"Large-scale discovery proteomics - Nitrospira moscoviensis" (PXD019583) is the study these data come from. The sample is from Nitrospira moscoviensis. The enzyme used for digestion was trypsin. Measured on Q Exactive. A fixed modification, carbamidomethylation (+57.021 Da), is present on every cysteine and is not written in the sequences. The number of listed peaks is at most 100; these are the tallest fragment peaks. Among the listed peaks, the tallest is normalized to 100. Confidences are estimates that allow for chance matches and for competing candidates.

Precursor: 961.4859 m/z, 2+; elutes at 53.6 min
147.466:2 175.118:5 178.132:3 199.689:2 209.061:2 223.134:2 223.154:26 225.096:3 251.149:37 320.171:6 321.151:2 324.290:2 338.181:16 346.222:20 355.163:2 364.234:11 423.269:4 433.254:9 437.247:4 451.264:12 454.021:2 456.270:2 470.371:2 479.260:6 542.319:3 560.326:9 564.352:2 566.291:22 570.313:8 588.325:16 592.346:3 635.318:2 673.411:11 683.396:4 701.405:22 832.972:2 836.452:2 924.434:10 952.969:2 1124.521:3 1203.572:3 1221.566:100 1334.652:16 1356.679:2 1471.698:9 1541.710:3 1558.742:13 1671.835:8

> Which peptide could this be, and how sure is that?
1. HLLSHLPAEGSVDEVYR: 0.99

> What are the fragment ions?
- 175.118: y(1)
- 338.181: y(2)
- 437.247: y(3)
- 566.291: y(4)
- 924.434: y(8)
- 1124.521: y(10)
- 1221.566: y(11)
- 1334.652: y(12)
- 1471.698: y(13)
- 1558.742: y(14)
- 1671.835: y(15)
- 251.149: b(2)
- 364.234: b(3)
- 451.264: b(4)
- 588.325: b(5)
- 701.405: b(6)
- 1356.679: b(13)
- 320.171: y(2)-H2O
- 321.151: y(2)-NH3
- 1541.710: y(14)-NH3
- 346.222: b(3)-H2O
- 433.254: b(4)-H2O
- 570.313: b(5)-H2O
- 683.396: b(6)-H2O
- 223.154: a(2)
- 423.269: a(4)
- 560.326: a(5)
- 673.411: a(6)
- 952.969: precursor-NH3++
- 225.096: SH internal

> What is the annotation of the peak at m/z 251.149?
The ion at m/z 251.149 is b(2), corresponding to the first 2 residues (HL), charge 1+.